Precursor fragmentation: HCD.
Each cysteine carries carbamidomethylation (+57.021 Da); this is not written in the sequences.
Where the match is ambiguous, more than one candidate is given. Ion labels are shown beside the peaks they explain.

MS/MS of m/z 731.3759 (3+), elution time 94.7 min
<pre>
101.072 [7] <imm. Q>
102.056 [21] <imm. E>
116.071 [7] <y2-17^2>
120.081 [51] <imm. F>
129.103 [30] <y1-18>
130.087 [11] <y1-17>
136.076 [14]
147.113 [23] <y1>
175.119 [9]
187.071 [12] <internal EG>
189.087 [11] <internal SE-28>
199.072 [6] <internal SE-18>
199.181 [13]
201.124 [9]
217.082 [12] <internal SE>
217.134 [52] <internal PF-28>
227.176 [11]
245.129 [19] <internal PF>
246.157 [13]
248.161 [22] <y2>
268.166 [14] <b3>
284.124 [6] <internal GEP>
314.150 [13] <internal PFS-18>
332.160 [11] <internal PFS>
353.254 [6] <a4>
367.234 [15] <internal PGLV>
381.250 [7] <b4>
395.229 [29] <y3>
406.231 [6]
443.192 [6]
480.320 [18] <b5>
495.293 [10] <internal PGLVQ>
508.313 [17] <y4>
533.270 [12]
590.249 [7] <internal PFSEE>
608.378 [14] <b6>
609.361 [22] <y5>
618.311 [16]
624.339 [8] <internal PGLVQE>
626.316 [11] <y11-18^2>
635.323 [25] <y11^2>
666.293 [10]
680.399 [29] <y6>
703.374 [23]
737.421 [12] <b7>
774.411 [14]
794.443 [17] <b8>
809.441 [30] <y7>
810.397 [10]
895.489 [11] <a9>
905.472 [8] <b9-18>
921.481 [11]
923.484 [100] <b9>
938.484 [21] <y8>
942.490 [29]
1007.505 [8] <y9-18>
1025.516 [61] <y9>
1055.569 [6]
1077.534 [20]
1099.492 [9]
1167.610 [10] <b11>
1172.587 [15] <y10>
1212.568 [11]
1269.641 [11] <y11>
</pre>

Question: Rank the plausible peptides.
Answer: LPGLVQEGEPFSEEATLFTK
Confidence in the match: 99%

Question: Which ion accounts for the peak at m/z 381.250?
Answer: m/z 381.250 is labelled b4, which refers to the first 4 residues (LPGL), charge 1+.

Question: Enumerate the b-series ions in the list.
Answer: b3, b4, b5, b6, b7, b8, b9 and b11.

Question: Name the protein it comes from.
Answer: Staphylococcal nuclease domain-containing protein 1 (SND1, Q7KZF4), residues 567 to 586.